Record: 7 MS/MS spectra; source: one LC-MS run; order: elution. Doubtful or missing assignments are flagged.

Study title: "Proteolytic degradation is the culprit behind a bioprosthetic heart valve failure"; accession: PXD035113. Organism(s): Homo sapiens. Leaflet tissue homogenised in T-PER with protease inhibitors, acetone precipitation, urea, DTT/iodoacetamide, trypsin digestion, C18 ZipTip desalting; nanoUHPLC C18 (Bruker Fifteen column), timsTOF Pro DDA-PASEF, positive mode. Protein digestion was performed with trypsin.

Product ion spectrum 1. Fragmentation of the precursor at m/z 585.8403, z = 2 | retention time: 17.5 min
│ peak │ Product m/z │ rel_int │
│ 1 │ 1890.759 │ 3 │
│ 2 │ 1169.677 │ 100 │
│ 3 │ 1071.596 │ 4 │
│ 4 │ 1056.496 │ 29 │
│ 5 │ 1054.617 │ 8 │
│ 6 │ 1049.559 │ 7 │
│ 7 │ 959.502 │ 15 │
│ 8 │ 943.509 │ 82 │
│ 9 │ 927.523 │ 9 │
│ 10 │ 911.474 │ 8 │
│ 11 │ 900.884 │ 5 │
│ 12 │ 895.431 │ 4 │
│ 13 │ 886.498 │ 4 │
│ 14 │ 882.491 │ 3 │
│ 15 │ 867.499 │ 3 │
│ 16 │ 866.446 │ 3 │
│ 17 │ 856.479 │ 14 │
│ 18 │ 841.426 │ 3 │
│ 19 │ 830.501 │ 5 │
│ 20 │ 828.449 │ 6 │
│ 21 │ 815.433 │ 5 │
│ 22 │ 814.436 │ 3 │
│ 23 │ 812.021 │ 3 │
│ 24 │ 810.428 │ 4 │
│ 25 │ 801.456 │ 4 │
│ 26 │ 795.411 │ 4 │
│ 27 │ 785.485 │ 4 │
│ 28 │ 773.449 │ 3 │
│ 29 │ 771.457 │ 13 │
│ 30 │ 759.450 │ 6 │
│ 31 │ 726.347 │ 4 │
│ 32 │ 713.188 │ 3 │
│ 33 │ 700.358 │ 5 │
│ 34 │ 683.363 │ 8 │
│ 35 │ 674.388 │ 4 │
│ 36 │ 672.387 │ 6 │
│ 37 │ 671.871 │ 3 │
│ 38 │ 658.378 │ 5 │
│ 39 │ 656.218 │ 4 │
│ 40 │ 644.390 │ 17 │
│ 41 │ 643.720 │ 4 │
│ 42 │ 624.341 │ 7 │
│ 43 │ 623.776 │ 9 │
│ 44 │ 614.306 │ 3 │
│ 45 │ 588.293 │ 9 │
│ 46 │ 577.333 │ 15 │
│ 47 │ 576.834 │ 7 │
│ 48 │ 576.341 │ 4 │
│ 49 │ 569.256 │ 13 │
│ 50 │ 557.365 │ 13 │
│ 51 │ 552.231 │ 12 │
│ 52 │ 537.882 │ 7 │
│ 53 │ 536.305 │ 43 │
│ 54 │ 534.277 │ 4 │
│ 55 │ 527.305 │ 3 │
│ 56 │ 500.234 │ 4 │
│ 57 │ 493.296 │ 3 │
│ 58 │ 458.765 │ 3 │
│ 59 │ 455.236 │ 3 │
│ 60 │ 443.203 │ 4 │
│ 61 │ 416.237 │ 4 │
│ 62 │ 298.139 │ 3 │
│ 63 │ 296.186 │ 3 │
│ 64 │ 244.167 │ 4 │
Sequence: none found

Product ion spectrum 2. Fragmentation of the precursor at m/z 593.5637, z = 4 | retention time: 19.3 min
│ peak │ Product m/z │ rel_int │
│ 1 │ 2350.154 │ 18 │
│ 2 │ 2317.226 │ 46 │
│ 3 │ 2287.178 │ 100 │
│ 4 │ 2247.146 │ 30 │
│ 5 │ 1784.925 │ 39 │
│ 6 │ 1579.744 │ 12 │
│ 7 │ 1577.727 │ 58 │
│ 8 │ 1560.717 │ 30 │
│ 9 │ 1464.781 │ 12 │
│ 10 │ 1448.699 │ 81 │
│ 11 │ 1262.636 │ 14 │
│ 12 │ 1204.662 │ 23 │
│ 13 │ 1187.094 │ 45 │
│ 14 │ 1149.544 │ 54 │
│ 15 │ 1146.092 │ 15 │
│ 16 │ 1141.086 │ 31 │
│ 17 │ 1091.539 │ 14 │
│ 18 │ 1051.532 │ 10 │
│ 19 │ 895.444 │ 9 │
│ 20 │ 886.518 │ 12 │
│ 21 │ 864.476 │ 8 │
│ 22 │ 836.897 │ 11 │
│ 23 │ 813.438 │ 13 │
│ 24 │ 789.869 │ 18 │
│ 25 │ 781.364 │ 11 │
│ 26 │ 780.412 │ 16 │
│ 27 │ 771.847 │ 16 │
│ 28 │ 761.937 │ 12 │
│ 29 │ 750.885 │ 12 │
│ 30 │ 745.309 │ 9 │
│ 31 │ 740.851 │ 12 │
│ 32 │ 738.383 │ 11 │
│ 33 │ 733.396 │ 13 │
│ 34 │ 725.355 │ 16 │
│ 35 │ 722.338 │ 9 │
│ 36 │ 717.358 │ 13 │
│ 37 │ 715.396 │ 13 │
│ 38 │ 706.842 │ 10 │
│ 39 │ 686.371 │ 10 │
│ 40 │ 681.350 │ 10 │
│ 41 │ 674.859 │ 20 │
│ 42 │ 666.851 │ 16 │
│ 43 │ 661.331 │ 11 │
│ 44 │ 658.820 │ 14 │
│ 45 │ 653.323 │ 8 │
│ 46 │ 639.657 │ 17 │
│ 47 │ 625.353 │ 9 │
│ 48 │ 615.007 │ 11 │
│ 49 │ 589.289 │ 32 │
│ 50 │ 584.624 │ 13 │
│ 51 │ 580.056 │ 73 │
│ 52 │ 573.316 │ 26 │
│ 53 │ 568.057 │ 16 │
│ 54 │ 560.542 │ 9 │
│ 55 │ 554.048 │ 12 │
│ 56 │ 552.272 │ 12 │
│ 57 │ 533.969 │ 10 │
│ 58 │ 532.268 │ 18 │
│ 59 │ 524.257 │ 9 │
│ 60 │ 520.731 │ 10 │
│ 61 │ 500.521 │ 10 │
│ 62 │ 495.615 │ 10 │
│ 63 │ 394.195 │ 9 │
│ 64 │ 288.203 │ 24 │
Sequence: ATEHLSTLSEK[+162.0528]AKPALEDLR, unlikely, 15%; or ATEHLSTLSEKAK[+162.0528]PALEDLR, unlikely, 10%
Annotated peaks, assuming the first:
- y2, 288.20
- y4, 532.27
- y7, 813.44
- y12-H2O++, 750.89
- b5, 552.27
- b12-H2O++, 706.84
- b7-H2O, 722.34

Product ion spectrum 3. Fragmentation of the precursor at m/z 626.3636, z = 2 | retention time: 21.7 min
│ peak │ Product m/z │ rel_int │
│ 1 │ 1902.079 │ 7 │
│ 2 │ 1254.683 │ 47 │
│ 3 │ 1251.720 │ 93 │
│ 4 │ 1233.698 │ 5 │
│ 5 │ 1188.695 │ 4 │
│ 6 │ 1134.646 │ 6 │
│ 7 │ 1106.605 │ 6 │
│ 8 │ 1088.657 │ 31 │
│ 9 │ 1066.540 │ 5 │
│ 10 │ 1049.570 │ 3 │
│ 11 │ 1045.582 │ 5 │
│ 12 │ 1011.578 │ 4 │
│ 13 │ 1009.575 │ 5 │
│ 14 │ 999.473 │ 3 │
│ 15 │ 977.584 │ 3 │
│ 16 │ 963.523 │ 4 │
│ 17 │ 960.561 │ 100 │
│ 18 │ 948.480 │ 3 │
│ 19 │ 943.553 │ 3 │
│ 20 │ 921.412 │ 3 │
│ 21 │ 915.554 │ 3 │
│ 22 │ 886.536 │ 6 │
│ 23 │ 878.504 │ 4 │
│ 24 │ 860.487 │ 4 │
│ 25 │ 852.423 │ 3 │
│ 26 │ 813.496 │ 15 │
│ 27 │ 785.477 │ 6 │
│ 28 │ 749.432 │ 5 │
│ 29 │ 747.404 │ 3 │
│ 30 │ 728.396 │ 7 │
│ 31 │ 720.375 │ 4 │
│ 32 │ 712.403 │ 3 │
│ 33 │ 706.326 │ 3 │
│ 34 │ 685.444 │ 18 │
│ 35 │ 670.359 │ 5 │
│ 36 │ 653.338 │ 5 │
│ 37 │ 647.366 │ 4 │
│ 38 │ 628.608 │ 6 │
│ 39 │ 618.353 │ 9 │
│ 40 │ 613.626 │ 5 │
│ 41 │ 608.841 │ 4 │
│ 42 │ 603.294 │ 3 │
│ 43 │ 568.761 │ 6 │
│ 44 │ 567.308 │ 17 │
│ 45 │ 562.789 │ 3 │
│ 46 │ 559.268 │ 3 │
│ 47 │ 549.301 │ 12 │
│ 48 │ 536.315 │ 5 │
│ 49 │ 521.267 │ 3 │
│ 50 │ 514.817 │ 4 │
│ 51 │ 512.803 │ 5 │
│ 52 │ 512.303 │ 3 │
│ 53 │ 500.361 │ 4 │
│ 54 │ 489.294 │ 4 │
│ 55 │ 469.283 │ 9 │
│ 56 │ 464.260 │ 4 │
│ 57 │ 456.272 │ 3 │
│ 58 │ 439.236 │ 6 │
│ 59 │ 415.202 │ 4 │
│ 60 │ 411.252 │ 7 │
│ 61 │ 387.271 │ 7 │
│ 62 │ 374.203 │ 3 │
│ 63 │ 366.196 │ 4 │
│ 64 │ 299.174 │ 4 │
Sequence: YKFQNALLVR, confident, 99%
Annotated peaks:
- y8, 960.56
- p, 1251.72
- y9, 1088.66
- y6, 685.44
- y7, 813.50
- y3, 387.27
- b3, 439.24
- y9-NH3++, 536.32
- int NAL, 299.17
- y4, 500.36
- y8-NH3, 943.55

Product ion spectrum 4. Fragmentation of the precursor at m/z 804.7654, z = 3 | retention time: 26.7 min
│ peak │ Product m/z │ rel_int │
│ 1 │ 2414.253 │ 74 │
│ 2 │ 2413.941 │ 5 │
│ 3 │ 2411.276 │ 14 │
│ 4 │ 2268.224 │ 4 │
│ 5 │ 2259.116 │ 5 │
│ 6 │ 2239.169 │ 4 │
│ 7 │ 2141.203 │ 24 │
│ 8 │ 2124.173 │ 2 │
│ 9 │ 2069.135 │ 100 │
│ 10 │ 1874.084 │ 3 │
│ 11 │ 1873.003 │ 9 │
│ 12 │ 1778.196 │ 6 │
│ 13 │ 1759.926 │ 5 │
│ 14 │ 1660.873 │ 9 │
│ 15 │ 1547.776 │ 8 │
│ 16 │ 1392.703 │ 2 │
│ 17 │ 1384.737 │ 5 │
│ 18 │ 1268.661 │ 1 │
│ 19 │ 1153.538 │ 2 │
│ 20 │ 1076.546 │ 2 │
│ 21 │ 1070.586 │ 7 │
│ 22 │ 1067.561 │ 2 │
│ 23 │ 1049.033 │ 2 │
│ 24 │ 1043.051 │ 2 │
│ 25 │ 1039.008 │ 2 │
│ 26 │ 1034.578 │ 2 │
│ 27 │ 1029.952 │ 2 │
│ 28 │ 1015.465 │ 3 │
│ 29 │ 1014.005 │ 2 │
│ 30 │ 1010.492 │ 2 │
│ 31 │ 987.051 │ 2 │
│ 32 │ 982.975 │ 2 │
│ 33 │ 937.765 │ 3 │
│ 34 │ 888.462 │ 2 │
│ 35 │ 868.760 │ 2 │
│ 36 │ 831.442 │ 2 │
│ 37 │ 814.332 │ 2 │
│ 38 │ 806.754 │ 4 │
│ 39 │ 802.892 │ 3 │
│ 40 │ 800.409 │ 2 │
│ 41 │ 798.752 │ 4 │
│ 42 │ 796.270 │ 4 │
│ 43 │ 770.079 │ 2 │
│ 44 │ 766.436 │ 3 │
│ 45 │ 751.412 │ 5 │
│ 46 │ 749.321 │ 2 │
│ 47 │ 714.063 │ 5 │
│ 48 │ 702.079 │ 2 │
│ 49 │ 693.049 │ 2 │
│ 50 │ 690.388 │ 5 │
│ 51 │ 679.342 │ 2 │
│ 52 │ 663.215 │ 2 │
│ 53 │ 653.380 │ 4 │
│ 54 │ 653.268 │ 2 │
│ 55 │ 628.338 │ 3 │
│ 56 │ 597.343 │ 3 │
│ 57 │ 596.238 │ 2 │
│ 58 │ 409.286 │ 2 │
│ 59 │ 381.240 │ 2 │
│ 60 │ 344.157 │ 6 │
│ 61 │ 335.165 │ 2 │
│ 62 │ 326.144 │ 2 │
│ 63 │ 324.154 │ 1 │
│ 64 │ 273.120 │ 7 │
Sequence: none found

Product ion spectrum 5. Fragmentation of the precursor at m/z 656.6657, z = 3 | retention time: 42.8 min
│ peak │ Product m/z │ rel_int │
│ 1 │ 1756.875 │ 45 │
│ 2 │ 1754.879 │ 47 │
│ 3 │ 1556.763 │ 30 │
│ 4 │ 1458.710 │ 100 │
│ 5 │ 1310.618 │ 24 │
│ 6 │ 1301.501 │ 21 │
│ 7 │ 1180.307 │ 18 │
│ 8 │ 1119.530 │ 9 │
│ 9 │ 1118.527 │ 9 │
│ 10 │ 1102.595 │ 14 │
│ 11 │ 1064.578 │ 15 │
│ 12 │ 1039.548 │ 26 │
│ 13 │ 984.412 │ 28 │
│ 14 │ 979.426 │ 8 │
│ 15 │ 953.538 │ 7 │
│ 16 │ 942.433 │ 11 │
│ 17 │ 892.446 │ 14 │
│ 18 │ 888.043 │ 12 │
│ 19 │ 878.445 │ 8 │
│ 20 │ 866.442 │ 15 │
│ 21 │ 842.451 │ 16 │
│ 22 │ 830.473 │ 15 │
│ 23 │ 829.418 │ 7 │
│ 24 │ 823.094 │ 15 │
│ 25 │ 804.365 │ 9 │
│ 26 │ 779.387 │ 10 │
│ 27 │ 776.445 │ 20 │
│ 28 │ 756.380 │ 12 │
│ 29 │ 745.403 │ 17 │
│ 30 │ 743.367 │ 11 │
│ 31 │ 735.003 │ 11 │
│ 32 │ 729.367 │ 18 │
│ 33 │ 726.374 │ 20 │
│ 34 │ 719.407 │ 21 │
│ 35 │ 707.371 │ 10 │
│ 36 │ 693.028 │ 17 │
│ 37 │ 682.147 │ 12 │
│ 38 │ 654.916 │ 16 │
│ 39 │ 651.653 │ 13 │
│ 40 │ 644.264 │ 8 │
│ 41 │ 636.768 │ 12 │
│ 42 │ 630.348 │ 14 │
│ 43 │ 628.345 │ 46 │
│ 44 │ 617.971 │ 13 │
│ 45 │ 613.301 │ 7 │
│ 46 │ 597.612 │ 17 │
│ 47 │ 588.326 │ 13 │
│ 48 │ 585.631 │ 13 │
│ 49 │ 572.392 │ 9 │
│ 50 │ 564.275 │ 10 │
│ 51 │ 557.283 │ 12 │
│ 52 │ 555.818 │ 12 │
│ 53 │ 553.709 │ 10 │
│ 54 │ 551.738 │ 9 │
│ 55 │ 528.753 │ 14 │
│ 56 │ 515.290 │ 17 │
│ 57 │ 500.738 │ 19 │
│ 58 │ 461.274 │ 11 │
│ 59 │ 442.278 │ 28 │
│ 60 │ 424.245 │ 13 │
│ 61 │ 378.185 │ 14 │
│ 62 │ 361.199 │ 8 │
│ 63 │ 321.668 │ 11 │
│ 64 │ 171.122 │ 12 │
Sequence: VNPTVFFDIAVDGEPLGR + a sodium ion in place of a proton (+21.982 Da) (site open), probable, 90%
Annotated peaks:
- y16, 1754.88
- y6, 628.35
- y14, 1556.76
- y4, 442.28
- y12, 1310.62
- y13++, 729.37
- y8, 842.45
- y16+++, 585.63
- y7, 743.37
- b8, 942.43
- y15++, 829.42

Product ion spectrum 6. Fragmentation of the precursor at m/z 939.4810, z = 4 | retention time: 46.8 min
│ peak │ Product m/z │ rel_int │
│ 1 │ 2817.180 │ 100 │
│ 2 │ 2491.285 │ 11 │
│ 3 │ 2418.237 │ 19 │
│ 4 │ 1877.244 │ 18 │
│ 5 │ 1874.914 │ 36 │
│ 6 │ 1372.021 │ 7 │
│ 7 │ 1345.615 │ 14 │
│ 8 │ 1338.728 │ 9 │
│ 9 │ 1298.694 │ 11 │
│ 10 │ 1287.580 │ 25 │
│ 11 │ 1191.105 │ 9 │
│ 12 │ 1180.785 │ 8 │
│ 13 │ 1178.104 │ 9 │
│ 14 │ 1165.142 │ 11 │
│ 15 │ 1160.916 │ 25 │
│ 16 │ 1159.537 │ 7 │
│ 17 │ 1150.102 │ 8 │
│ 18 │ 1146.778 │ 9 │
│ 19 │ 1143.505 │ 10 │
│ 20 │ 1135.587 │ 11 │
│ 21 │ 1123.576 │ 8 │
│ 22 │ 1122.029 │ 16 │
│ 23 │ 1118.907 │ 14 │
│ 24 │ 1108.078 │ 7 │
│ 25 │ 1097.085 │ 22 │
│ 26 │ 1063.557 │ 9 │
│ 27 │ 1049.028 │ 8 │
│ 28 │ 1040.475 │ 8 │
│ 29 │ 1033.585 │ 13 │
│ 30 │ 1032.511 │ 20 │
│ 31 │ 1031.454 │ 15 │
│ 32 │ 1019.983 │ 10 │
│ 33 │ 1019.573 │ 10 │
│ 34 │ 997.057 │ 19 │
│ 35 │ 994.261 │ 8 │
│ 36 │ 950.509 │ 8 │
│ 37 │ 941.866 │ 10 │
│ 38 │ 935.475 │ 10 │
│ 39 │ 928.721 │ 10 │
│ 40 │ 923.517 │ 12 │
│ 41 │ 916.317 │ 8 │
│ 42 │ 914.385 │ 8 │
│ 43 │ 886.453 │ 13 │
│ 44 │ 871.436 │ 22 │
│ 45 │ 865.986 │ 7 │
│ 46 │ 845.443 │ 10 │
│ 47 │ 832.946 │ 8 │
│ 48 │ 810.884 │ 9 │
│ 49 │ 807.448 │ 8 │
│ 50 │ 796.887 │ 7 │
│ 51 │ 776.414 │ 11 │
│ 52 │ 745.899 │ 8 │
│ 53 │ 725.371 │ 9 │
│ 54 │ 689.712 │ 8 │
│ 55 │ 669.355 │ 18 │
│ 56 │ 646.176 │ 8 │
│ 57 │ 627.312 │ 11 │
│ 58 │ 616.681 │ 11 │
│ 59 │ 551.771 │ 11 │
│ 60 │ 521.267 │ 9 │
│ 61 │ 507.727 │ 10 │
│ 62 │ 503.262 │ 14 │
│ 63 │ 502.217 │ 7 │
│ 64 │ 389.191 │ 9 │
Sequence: FK[+57.0215]DLGEENFKALVLIAFAQYLQQC[+57.0215]PFEDHVK, unlikely, 10%; or FKDLGEENFK[+57.0215]ALVLIAFAQYLQQC[+57.0215]PFEDHVK, unlikely, 10%; or [+57.0215]-FKDLGEENFKALVLIAFAQYLQQC[+57.0215]PFEDHVK, unlikely, 5%; or FKDLGEE[+57.0215]NFKALVLIAFAQYLQQC[+57.0215]PFEDHVK, unlikely, 5%
Annotated peaks, assuming the first:
- y10, 1287.58
- y7, 871.44
- b17++, 997.06
- y8, 1031.45
- b16++, 923.52
- y5, 627.31
- b22++, 1298.69
- y8-NH3++, 507.73
- b20++, 1178.10
- b12++, 725.37
- y9, 1159.54

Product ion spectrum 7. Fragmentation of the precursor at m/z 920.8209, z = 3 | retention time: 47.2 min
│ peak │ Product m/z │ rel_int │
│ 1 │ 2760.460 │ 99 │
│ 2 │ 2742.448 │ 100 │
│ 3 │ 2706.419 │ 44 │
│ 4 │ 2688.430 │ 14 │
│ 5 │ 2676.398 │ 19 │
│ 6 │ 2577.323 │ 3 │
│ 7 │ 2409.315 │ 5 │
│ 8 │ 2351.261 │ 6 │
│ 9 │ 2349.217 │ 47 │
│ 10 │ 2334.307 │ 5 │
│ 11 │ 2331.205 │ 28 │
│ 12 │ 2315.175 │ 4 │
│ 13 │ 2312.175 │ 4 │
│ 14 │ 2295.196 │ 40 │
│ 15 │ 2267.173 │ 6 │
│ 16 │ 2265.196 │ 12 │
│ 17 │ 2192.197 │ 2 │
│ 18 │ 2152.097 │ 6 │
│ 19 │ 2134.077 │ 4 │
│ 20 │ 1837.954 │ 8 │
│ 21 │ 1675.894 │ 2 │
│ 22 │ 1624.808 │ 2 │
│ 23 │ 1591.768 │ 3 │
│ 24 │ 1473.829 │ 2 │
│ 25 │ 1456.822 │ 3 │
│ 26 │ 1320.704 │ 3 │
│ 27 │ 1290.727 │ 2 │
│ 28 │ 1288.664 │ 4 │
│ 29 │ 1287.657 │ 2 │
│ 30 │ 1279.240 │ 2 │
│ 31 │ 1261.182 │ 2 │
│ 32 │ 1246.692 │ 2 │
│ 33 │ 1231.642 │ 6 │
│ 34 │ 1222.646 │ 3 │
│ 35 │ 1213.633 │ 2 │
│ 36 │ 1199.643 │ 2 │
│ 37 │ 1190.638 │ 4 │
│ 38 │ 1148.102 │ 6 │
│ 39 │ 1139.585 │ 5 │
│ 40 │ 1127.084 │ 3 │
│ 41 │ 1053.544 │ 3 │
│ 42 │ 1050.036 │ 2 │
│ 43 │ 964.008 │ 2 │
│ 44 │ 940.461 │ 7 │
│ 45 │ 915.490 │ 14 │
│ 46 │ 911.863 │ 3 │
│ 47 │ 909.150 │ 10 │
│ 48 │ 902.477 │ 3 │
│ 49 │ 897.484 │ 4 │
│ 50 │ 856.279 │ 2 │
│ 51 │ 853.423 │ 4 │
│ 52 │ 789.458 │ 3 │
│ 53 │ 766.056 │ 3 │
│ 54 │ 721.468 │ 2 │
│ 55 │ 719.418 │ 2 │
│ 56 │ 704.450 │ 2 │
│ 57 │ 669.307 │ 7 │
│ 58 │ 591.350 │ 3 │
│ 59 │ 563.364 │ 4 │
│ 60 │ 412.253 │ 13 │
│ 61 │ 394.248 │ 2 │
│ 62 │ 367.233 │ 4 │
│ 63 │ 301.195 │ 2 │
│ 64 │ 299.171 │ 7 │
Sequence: no peptide assigned